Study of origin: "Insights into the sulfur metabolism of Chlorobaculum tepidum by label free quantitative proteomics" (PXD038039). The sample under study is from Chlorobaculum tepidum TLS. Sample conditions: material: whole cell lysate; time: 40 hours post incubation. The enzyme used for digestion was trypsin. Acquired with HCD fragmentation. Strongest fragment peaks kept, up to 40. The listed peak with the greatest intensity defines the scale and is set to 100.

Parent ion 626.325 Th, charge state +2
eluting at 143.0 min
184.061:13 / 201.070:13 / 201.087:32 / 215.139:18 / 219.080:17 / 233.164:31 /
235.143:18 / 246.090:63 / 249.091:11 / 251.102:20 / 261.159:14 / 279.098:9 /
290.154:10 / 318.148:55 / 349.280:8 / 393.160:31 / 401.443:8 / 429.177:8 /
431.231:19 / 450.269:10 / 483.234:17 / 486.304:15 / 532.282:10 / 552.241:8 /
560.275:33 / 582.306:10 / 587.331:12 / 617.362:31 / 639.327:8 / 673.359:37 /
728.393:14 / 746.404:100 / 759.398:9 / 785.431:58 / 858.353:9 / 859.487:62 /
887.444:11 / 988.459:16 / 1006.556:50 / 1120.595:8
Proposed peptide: MNFIESELLR - almost certain, 99%
Mods: none
Chemical formula: C55H90N14O17S
Theoretical neutral mass: 1250.6329 Da
Bonds covered: 5 of 9
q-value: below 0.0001
Source protein: Uncharacterized protein (CT2101, Q8KAQ5)
Residues: 1-10
Neutral mass: 1250.635 Da
Ion assignments: y5+ 617.362 | y6+ 746.404 | y7+ 859.487 | y8+ 1006.556 | y9+ 1120.595 | b2+ 246.090 | b3+ 393.160 | y6-H2O+ 728.393